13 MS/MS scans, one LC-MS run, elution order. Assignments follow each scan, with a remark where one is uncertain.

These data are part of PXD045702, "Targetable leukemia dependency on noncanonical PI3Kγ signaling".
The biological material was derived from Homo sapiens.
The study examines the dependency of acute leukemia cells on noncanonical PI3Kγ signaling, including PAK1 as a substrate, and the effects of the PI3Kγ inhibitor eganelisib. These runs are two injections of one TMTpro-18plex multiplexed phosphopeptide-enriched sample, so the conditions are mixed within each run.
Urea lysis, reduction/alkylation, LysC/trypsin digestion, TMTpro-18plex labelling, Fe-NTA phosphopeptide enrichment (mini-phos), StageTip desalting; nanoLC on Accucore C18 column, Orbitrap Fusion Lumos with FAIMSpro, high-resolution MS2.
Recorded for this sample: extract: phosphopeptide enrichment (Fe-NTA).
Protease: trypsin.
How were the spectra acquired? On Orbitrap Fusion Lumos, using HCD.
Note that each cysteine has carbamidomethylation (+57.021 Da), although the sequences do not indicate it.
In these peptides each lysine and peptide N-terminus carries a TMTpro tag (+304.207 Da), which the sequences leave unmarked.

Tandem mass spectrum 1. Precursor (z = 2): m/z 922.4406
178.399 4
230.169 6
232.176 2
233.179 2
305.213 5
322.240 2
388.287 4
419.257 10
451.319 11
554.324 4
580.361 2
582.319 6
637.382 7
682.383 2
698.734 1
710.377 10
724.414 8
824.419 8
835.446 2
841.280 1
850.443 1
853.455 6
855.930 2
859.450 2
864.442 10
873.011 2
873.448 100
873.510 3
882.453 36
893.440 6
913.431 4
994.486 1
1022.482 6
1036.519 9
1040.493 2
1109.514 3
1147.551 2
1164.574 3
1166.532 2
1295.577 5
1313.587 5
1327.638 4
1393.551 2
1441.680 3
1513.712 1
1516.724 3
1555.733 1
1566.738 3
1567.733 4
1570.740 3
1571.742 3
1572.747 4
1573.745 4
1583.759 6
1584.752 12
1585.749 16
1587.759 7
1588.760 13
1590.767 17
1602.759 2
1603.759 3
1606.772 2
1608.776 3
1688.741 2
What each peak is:
* 305.213 = whole tag
* 419.257 = b(1)
* 451.319 = y(1)
* 554.324 = a(2)
* 580.361 = y(2)
* 582.319 = b(2)
* 637.382 = y(3)
* 682.383 = a(3)
* 710.377 = b(3)
* 724.414 = y(4)
* 824.419 = b(4)
* 835.446 = y(5)-H2O
* 853.455 = y(5)
* 873.448 = prec-H3PO4++
* 893.440 = b(5)-H3PO4
* 913.431 = prec-H2O++
* 1022.482 = b(6)-H3PO4
* 1036.519 = y(7)-H3PO4
* 1109.514 = b(7)-H3PO4
* 1164.574 = y(8)-H3PO4
* 1166.532 = b(8)-H3PO4
* 1295.577 = b(9)-H3PO4
* 1327.638 = y(9)-H3PO4
* 1393.551 = b(9)
Candidate: NYQNS[+79.9663]ESGEK, 99%
Protein: Y-box-binding protein 1 (YBX1, P67809)
Taxon: Homo sapiens

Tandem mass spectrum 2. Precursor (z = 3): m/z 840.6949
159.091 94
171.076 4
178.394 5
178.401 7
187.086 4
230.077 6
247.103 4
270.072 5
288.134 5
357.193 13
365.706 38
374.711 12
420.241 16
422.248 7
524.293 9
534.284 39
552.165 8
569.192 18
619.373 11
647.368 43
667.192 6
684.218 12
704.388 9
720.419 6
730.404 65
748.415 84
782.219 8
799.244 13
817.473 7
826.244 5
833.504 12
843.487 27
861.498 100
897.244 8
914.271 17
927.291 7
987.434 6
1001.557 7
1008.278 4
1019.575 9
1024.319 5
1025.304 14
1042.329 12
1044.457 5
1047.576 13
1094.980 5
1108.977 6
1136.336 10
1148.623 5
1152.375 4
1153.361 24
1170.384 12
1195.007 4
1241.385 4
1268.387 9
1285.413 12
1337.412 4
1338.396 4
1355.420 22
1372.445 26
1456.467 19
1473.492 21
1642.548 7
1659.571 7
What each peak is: -
Candidate: not identified

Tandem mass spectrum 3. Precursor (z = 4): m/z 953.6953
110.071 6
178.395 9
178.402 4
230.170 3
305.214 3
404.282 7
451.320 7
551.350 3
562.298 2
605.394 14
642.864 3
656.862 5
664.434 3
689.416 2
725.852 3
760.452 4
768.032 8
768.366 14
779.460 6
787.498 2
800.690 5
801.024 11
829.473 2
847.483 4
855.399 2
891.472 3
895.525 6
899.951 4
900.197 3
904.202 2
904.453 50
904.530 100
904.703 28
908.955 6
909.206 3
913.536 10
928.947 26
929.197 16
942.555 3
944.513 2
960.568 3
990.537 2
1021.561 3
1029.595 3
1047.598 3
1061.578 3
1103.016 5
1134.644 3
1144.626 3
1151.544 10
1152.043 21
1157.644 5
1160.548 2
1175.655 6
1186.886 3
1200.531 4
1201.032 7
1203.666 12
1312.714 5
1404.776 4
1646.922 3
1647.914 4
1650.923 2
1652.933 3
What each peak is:
* 110.071 = immonium H
* 305.214 = whole tag
* 451.320 = y(1)
* 562.298 = y(6)++
* 656.862 = b(10)++
* 689.416 = b(4)
* 725.852 = y(9)-H3PO4++
* 760.452 = b(5)
* 829.473 = b(6)-H2O
* 847.483 = b(6)
* 942.555 = b(7)-H2O
* 960.568 = b(7)
* 990.537 = b(16)++
* 1029.595 = b(8)-H2O
* 1047.598 = b(8)
* 1157.644 = b(9)-H2O
* 1175.655 = b(9)
* 1200.531 = y(17)-H3PO4++
* 1201.032 = y(17)-H3PO4++ M+1
* 1312.714 = b(10)
Candidate: ALEAASLSQHPPSLCIS[+79.9663]DS[+79.9663]EEEEEERK isolated at M+2, 45% or ALEAASLSQHPPS[+79.9663]LCISDS[+79.9663]EEEEEERK isolated at M+2, 40% or other, 15%
The peaks do not settle the modification site.
Protein: Ribosomal RNA-processing protein 8 (RRP8, O43159)
Taxon: Homo sapiens

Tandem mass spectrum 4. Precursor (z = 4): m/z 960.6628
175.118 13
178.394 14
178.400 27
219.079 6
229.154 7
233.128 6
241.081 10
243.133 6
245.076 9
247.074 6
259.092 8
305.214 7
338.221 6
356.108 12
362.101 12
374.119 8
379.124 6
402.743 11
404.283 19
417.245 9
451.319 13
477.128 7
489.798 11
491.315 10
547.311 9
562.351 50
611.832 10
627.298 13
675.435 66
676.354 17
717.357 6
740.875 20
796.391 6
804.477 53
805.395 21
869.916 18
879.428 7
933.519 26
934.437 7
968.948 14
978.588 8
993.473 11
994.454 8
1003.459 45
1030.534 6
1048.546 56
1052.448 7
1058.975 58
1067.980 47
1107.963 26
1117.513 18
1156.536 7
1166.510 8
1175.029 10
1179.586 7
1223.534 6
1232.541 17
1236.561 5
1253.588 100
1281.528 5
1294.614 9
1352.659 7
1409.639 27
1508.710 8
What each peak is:
* 175.118 = y(1)
* 219.079 = internal DM-CO
* 241.081 = internal EE-H2O
* 243.133 = internal LE
* 245.076 = internal ED
* 247.074 = internal DM
* 259.092 = internal EE
* 305.214 = whole tag
* 356.108 = internal EED-H2O
* 362.101 = internal DMD
* 374.119 = internal EED
* 404.283 = b(1)
* 417.245 = y(3)
* 477.128 = internal DMDD
* 489.798 = y(5)++
* 491.315 = b(2)
* 547.311 = y(6)++
* 562.351 = b(3)
* 611.832 = y(7)++
* 675.435 = b(4)
* 676.354 = y(8)++
* 740.875 = y(9)++
* 796.391 = y(10)-H2O++
* 804.477 = b(5)
* 805.395 = y(10)++
* 869.916 = y(11)++
* 933.519 = b(6)
* 934.437 = y(12)++
* 968.948 = y(13)-H3PO4++
* 978.588 = y(5)
* 1030.534 = b(7)-H2O
* 1048.546 = b(7)
* 1052.448 = y(14)-H3PO4++
* 1166.510 = y(16)-H3PO4++
* 1179.586 = b(8)
* 1281.528 = y(18)-H3PO4++
* 1294.614 = b(9)
* 1409.639 = b(10)
* 1508.710 = b(11)
Candidate: VSALEEDMDDVES[+79.9663]S[+79.9663]EEEEEEDEKLER isolated at M+1, 99%
Protein: Pre-mRNA-splicing factor 38A (PRPF38A, Q8NAV1)
Taxon: Homo sapiens

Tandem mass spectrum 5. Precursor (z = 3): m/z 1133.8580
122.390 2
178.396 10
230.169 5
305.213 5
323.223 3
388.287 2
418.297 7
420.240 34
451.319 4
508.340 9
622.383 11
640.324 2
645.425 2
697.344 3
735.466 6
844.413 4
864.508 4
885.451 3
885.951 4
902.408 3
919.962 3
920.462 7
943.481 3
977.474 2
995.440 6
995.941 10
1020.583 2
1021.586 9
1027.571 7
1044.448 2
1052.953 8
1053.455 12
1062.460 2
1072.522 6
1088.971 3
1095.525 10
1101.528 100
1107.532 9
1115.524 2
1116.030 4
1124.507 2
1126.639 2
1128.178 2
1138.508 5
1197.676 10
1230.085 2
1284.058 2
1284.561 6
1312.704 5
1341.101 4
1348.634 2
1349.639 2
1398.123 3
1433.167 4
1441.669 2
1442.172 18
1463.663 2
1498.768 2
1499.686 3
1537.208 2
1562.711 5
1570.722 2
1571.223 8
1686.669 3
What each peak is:
* 305.213 = whole tag
* 451.319 = y(1)
* 508.340 = y(2)
* 622.383 = y(3)
* 735.466 = y(4)
* 864.508 = y(5)
* 885.451 = y(13)++
* 885.951 = y(13)++ M+1
* 919.962 = y(14)-H3PO4++
* 920.462 = y(14)-H3PO4++ M+1
* 977.474 = y(15)-H3PO4++
* 1027.571 = y(6)
* 1115.524 = y(17)-H3PO4++
* 1116.030 = y(17)-H3PO4++ M+1
* 1126.639 = y(7)
* 1197.676 = y(8)
* 1312.704 = y(9)
* 1441.669 = y(23)-H3PO4++
* 1442.172 = y(23)-H3PO4++ M+1
* 1498.768 = y(11)
Candidate: NGYGFVEFEDS[+79.9663]RDADDAVYELNGK isolated at M+1, 55% or N[+0.9840]GY[+79.9663]GFVEFEDSRDADDAVYELNGK, 45%
Protein: Serine/arginine-rich splicing factor 6 (SRSF6, Q13247)
Taxon: Homo sapiens

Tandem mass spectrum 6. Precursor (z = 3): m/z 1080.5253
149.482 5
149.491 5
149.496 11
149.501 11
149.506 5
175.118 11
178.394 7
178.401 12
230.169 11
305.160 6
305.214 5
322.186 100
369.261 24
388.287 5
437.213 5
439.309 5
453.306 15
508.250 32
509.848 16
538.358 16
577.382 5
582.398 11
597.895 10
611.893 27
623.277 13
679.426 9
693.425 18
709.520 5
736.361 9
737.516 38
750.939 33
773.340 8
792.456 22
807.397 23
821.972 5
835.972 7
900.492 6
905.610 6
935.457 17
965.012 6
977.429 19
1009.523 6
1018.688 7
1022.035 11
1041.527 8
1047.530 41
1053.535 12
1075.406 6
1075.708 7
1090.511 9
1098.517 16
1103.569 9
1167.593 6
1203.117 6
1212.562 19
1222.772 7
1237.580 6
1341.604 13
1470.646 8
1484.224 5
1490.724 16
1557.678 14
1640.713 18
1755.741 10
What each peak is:
* 175.118 = y(1)
* 305.160 = y(2)-NH3
* 305.214 = whole tag
* 322.186 = y(2)
* 369.261 = b(1)++
* 437.213 = y(3)
* 453.306 = b(3)++
* 508.250 = y(4)
* 509.848 = b(4)++
* 538.358 = b(5)++
* 611.893 = b(6)++
* 623.277 = y(5)
* 693.425 = b(7)++
* 709.520 = a(1)
* 736.361 = y(6)
* 737.516 = b(1)
* 750.939 = b(8)++
* 792.456 = b(9)-H3PO4++
* 807.397 = y(7)
* 835.972 = b(10)-H3PO4++
* 900.492 = b(11)-H3PO4++
* 905.610 = b(3)
* 935.457 = y(8)
* 965.012 = b(12)-H3PO4++
* 1018.688 = b(4)
* 1022.035 = b(13)-H3PO4++
* 1047.530 = prec-H3PO4+++
* 1075.708 = b(5)
* 1098.517 = y(9)
* 1103.569 = b(14)-H3PO4++
* 1167.593 = b(15)-H3PO4++
* 1203.117 = b(16)-H3PO4++
* 1212.562 = y(10)
* 1222.772 = b(6)
* 1341.604 = y(11)
* 1470.646 = y(12)
* 1557.678 = y(13)
* 1640.713 = y(14)-H3PO4
* 1755.741 = y(15)-H3PO4
Candidate: KPALGFYDT[+79.9663]SEENYQALDADFR isolated at M+1, 98%
Protein: Cell division cycle 5-like protein (CDC5L, Q99459)
Taxon: Homo sapiens

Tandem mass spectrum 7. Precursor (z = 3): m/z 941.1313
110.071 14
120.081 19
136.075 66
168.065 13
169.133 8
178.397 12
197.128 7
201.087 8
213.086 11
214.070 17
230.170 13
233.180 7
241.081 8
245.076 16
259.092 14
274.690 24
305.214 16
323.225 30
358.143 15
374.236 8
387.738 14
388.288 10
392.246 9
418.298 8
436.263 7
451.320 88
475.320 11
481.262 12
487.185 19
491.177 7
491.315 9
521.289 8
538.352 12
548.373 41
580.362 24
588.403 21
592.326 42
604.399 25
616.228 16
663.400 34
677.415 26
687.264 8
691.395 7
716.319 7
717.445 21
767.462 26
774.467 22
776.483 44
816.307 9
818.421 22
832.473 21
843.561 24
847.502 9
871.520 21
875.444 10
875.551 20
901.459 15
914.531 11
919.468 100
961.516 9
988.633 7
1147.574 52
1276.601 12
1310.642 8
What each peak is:
* 305.214 = whole tag
* 358.143 = internal PME
* 392.246 = b(1)
* 451.320 = y(1)
* 487.185 = internal PMEE
* 521.289 = b(2)
* 580.362 = y(2)
* 592.326 = b(3)
* 616.228 = internal PMEEE
* 663.400 = y(3)-H3PO4
* 687.264 = internal PMEEEA
* 776.483 = y(4)-H3PO4
* 818.421 = b(5)
* 875.551 = y(5)-H3PO4
* 901.459 = b(6)-H2O
* 919.468 = b(6)
* 988.633 = y(6)-H3PO4
* 1276.601 = b(9)
Candidate: SEAPETPMEEEAELVLT[+79.9663]EK isolated at M+1, 99%
Protein: RRP12-like protein (RRP12, Q5JTH9)
Taxon: Homo sapiens

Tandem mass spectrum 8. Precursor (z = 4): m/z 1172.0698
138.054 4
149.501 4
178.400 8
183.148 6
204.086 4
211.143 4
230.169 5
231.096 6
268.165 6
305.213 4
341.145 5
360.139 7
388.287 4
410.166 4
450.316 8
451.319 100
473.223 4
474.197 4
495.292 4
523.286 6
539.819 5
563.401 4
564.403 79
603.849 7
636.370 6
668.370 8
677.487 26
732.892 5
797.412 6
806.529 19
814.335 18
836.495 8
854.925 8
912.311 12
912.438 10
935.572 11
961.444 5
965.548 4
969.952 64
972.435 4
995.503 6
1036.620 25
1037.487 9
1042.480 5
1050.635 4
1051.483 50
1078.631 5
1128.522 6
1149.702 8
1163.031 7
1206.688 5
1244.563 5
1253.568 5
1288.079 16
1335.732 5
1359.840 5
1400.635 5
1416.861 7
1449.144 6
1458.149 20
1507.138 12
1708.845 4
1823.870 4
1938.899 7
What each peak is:
* 183.148 = internal PL-CO
* 211.143 = internal PL
* 231.096 = internal TE
* 268.165 = internal GPL
* 305.213 = whole tag
* 341.145 = internal PQD
* 360.139 = internal TEE
* 451.319 = y(1)
* 473.223 = internal LTEE
* 523.286 = internal PSAGPL
* 539.819 = b(6)++
* 564.403 = y(2)
* 603.849 = b(7)++
* 668.370 = b(8)++
* 677.487 = y(3)
* 732.892 = b(9)++
* 797.412 = b(10)++
* 806.529 = y(4)
* 836.495 = y(13)++
* 854.925 = b(11)++
* 912.438 = b(12)++
* 935.572 = y(5)
* 961.444 = b(13)-NH3++
* 965.548 = b(5)
* 969.952 = b(13)++
* 1036.620 = y(6)
* 1042.480 = b(14)-H2O++
* 1050.635 = a(6)
* 1051.483 = b(14)++
* 1078.631 = b(6)
* 1128.522 = b(16)++
* 1149.702 = y(7)
* 1163.031 = b(17)-H2O++
* 1206.688 = b(7)
* 1244.563 = b(18)-H2O++
* 1253.568 = b(18)++
* 1288.079 = b(19)-H3PO4++
* 1335.732 = b(8)
* 1359.840 = y(9)
* 1400.635 = b(21)-H3PO4++
* 1416.861 = y(10)
* 1458.149 = b(22)-H3PO4++
* 1507.138 = b(22)++
* 1708.845 = b(11)
* 1823.870 = b(12)
* 1938.899 = b(13)
Candidate: RTFQQIQEEEDDDYPGSYS[+79.9663]PQDPSAGPLLTEELIK isolated at M+1, 50% or RTFQQIQEEEDDDYPGS[+79.9663]YSPQDPSAGPLLTEELIK isolated at M+1, 50%
The peaks do not settle the modification site.
Protein: Regulation of nuclear pre-mRNA domain-containing protein 1B (RPRD1B, Q9NQG5)
Taxon: Homo sapiens

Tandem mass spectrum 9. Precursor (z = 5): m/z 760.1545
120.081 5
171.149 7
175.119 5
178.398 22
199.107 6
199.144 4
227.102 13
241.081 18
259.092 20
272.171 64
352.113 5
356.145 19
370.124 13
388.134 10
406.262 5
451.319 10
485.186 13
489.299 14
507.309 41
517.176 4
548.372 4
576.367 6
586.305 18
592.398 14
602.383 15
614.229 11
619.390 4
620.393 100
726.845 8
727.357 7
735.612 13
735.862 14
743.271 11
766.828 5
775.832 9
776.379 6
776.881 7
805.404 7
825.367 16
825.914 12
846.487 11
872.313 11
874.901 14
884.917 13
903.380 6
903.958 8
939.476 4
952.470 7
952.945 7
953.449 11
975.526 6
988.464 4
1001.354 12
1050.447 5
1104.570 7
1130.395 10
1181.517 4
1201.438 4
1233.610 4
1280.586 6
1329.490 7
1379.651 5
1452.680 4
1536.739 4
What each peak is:
* 120.081 = immonium F
* 171.149 = internal VV-CO
* 175.119 = y(1)
* 199.107 = internal PE-CO
* 199.144 = internal VV
* 227.102 = internal PE
* 241.081 = internal EE-H2O
* 259.092 = internal EE
* 272.171 = y(2)
* 356.145 = internal PEE
* 370.124 = internal EEE-H2O
* 388.134 = internal EEE
* 406.262 = b(1)
* 485.186 = internal PEEE
* 489.299 = b(2)-H2O
* 507.309 = b(2)
* 517.176 = internal EEEE
* 592.398 = a(3)
* 602.383 = b(3)-H2O
* 614.229 = internal PEEEE
* 620.393 = b(3)
* 726.845 = y(12)-H3PO4++
* 743.271 = internal PEEEEE
* 766.828 = y(12)-H2O++
* 775.832 = y(12)++
* 776.379 = y(13)-H3PO4++
* 776.881 = y(13)-H3PO4++ M+1
* 805.404 = y(7)-H3PO4
* 825.367 = y(13)++
* 825.914 = y(14)-H3PO4++
* 846.487 = b(5)
* 874.901 = y(14)++
* 903.380 = y(7)
* 903.958 = y(16)-H3PO4++
* 939.476 = y(17)-H3PO4++
* 952.470 = y(8)-H3PO4
* 952.945 = y(16)++
* 953.449 = y(16)++ M+1
* 975.526 = b(6)
* 988.464 = y(17)++
* 1050.447 = y(8)
* 1104.570 = b(7)
* 1233.610 = b(8)
* 1452.680 = y(12)-H3PO4
Candidate: TTIPEEEEEEEEAAGVVVEEELFHQQGT[+79.9663]PR isolated at M+1, 99%
Protein: Lamin-B1 (LMNB1, P20700)
Taxon: Homo sapiens

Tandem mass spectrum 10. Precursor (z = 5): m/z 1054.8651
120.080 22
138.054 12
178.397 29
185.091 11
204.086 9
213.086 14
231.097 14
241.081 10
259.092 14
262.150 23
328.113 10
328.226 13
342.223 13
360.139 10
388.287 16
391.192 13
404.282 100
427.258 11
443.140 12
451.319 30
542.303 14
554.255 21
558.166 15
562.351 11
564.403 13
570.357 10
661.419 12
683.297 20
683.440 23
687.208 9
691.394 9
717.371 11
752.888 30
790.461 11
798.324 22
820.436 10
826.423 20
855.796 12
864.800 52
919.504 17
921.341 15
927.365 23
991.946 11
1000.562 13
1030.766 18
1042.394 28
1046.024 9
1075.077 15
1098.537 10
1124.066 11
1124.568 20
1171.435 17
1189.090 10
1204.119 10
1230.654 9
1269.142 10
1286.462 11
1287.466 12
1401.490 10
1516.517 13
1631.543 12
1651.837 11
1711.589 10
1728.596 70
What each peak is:
* 120.080 = immonium F
* 185.091 = internal PD-CO
* 213.086 = internal PD
* 231.097 = internal TE
* 241.081 = internal EE-H2O
* 259.092 = internal EE
* 262.150 = y(2)
* 328.113 = internal PDD
* 360.139 = internal ETE
* 391.192 = y(3)
* 404.282 = b(1)
* 443.140 = internal PDDD
* 554.255 = y(4)
* 558.166 = internal PDDDD
* 562.351 = internal KE
* 570.357 = b(3)-H3PO4
* 661.419 = internal EVK
* 683.297 = y(5)
* 683.440 = b(4)-H3PO4
* 687.208 = internal PDDDDE
* 691.394 = internal KEE
* 790.461 = internal EEVK
* 798.324 = y(6)
* 820.436 = internal KEEE
* 855.796 = y(14)-H2O++
* 864.800 = y(14)++
* 921.341 = y(15)++
* 927.365 = y(7)
* 1000.562 = b(7)-H3PO4
* 1042.394 = y(8)
* 1075.077 = b(14)-H3PO4++
* 1098.537 = b(7)
* 1124.066 = b(14)++
* 1124.568 = b(14)++ M+1
* 1171.435 = y(9)
* 1204.119 = b(16)-H3PO4++
* 1230.654 = b(9)-H3PO4
* 1286.462 = y(10)
* 1287.466 = y(10) M+1
* 1401.490 = y(11)
* 1516.517 = y(12)
* 1631.543 = y(13)
* 1728.596 = y(14)
Candidate: VPS[+79.9663]ISTETEEEEVKEEETETSDLFLPDDDDEDEDEYESR isolated at M+2, 95%
Protein: RNA-binding protein 27 (RBM27, Q9P2N5)
Taxon: Homo sapiens

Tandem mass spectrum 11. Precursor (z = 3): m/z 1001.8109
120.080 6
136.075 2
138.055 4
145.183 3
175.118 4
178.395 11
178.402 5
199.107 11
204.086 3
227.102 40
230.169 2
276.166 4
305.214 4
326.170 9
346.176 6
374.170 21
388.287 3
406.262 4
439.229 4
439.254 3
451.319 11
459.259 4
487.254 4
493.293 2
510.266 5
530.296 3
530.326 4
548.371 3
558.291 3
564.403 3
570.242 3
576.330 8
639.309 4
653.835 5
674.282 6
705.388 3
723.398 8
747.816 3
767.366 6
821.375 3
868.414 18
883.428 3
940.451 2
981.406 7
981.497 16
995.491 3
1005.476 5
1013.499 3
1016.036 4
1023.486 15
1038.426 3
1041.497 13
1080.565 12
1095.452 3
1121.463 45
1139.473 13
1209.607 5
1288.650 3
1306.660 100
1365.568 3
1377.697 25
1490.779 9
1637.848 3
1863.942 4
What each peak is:
* 120.080 = immonium F
* 136.075 = immonium Y
* 175.118 = y(1)
* 199.107 = internal TP
* 227.102 = internal PE
* 276.166 = y(2)
* 305.214 = whole tag
* 326.170 = internal PEV
* 374.170 = internal PEF
* 406.262 = b(1)
* 439.229 = y(3)
* 439.254 = internal PEVL
* 487.254 = internal PEFL
* 493.293 = b(2)
* 510.266 = y(4)
* 558.291 = internal PEFLA
* 576.330 = b(3)-H3PO4
* 639.309 = y(5)
* 653.835 = y(11)++
* 723.398 = b(4)-H3PO4
* 767.366 = y(6)
* 821.375 = b(4)
* 868.414 = y(7)
* 883.428 = b(5)-H3PO4
* 940.451 = b(6)-H3PO4
* 981.406 = b(5)
* 981.497 = y(8)
* 1038.426 = b(6)
* 1041.497 = b(7)-H3PO4
* 1080.565 = y(9)
* 1121.463 = b(7)-H2O
* 1139.473 = b(7)
* 1209.607 = y(10)
* 1288.650 = y(11)-H2O
* 1306.660 = y(11)
* 1365.568 = b(9)
* 1377.697 = y(12)
* 1490.779 = y(13)
* 1637.848 = y(14)
* 1863.942 = y(16)
Candidate: TST[+79.9663]FCGTPEFLAPEVLTQEAYTR isolated at M+1, 90% or TS[+79.9663]TFCGTPEFLAPEVLTQEAYTR isolated at M+1, 10%
The peaks do not settle the modification site.
Protein: Serine/threonine-protein kinase N3 (PKN3, Q6P5Z2)
Taxon: Homo sapiens

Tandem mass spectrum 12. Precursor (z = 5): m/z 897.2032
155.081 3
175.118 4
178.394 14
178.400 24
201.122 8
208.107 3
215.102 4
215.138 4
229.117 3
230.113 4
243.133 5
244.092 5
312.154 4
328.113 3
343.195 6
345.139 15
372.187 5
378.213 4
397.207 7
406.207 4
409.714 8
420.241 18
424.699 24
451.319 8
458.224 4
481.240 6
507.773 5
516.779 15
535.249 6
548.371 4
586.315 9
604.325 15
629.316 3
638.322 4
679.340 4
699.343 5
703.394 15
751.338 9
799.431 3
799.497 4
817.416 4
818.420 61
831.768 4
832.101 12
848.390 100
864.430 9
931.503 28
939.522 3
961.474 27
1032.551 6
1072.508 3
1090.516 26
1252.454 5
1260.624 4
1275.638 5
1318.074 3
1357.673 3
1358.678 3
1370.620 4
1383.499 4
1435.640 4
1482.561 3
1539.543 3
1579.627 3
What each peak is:
* 155.081 = internal PG
* 175.118 = y(1)
* 201.122 = internal LS
* 215.102 = internal VD
* 215.138 = internal IT
* 229.117 = internal DI
* 230.113 = internal TQ
* 243.133 = internal LE
* 244.092 = internal QD
* 343.195 = internal ITQ
* 345.139 = internal TQD
* 397.207 = internal PGLE
* 420.241 = b(1)
* 424.699 = y(7)++
* 458.224 = internal DITQ
* 481.240 = y(8)++
* 586.315 = b(3)-H2O
* 604.325 = b(3)
* 679.340 = y(12)++
* 703.394 = b(4)
* 751.338 = y(6)
* 818.420 = b(5)
* 848.390 = y(7)
* 931.503 = b(6)
* 961.474 = y(8)
* 1032.551 = b(7)
* 1072.508 = y(9)-H2O
* 1090.516 = y(9)
* 1260.624 = y(11)
* 1275.638 = b(9)
* 1357.673 = y(12)
* 1358.678 = y(12) M+1
* 1435.640 = b(22)++
Candidate: DPSVDITQDLVDESEEERFDDMSS[+79.9663]PGLELPSCELSR isolated at M+1, 70% or DPSVDITQDLVDESEEERFDDMS[+79.9663]SPGLELPSCELSR isolated at M+1, 15% or DPSVDITQDLVDES[+79.9663]EEERFDDMSSPGLELPSCELSR isolated at M+1, 5%
The peaks do not settle the modification site.
Protein: Serine/threonine-protein phosphatase 4 regulatory subunit 3A (PPP4R3A, Q6IN85)
Taxon: Homo sapiens

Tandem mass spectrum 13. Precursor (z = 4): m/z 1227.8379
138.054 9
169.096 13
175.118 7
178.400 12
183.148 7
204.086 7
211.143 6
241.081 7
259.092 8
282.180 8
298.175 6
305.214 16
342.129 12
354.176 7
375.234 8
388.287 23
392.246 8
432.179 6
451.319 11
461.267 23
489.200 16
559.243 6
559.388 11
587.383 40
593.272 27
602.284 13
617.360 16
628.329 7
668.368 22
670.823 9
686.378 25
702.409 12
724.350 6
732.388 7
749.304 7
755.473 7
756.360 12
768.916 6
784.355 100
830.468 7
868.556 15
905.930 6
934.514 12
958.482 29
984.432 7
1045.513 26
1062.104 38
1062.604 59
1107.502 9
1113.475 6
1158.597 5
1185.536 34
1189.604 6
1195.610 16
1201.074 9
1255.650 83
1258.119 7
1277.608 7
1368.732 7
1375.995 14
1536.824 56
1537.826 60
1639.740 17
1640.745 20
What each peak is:
* 169.096 = internal PA
* 175.118 = y(1)
* 183.148 = internal LP-CO
* 211.143 = internal LP
* 241.081 = internal EE-H2O
* 259.092 = internal EE
* 282.180 = internal PAL
* 298.175 = internal PLS
* 305.214 = whole tag
* 342.129 = internal PED
* 375.234 = y(3)
* 392.246 = b(1)
* 461.267 = b(2)-H3PO4
* 559.243 = b(2)
* 587.383 = internal PGK
* 617.360 = y(5)
* 628.329 = y(11)++
* 686.378 = b(4)-H3PO4
* 702.409 = internal DPGK
* 732.388 = y(6)
* 755.473 = internal PGKPA
* 756.360 = a(4)
* 768.916 = y(14)++
* 784.355 = b(4)
* 868.556 = internal PGKPAL
* 958.482 = y(8)
* 1045.513 = y(9)
* 1062.104 = y(17)++
* 1062.604 = y(17)++ M+1
* 1107.502 = b(7)
* 1158.597 = y(10)
* 1255.650 = y(11)
* 1277.608 = b(9)
* 1368.732 = y(12)
* 1536.824 = y(14)
* 1537.826 = y(14) M+1
Candidate: SS[+79.9663]PQPPEGLTEMEEEEEEEQDPGKPALPLSPEDLESLR isolated at M+1, 90%
Protein: Interleukin-17 receptor A (IL17RA, Q96F46)
Taxon: Homo sapiens